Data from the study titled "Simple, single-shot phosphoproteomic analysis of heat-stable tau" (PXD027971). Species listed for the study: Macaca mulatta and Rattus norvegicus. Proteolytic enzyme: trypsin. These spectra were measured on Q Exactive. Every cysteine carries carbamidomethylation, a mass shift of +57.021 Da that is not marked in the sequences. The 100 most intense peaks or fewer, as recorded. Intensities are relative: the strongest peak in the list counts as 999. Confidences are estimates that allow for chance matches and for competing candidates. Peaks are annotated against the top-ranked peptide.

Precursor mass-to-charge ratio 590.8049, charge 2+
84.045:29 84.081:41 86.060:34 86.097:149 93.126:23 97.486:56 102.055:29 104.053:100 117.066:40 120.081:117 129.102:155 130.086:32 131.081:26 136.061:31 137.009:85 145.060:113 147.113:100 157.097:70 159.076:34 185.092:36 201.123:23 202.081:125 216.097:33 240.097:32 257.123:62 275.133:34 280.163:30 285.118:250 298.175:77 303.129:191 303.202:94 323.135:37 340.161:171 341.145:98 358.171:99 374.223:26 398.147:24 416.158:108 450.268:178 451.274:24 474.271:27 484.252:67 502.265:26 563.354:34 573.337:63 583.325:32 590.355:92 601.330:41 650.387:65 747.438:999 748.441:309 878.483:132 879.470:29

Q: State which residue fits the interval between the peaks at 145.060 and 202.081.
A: The gap comes to 57.021. The residue that fits is glycine (G), residue mass 57.021.

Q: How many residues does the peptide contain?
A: A total of 12 residues.

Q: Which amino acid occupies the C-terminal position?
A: K = lysine.

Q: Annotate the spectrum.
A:
m/z 747.438: y7
m/z 748.441: y7+i
m/z 285.118: b4-H2O
m/z 303.129: b4
m/z 450.268: y4
m/z 129.102: y1-H2O
m/z 86.097: imm L/I
m/z 878.483: y8
m/z 202.081: b3
m/z 120.081: imm F
m/z 145.060: b2
m/z 416.158: b5-H2O
m/z 147.113: y1
m/z 104.053: imm M
m/z 303.202: y3
m/z 298.175: int. PSI
m/z 157.097: int. GV
m/z 650.387: y6
m/z 601.330: int. PSIFGV
m/z 84.081: imm K-NH3
m/z 117.066: a2
m/z 185.092: int. PS
m/z 563.354: y5
m/z 159.076: int. GT
m/z 275.133: a4
m/z 216.097: int. GGT
m/z 130.086: y1-NH3
m/z 280.163: int. PSI-H2O
m/z 502.265: int. PSIFG
m/z 374.223: y7^2
m/z 131.081: int. GT-CO
m/z 451.274: y4+i
m/z 201.123: int. SI

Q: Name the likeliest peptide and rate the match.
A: {"SGGTMPSIFGVK": 0.99}

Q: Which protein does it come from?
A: APC membrane recruitment protein 2 (AMER2, F7HQM9, Macaca mulatta), residues 74 to 85; number of other genes with the same peptide: 2.

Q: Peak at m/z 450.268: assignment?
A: mz=450.268; ion=y4; description=the last 4 residues (FGVK), charge 1+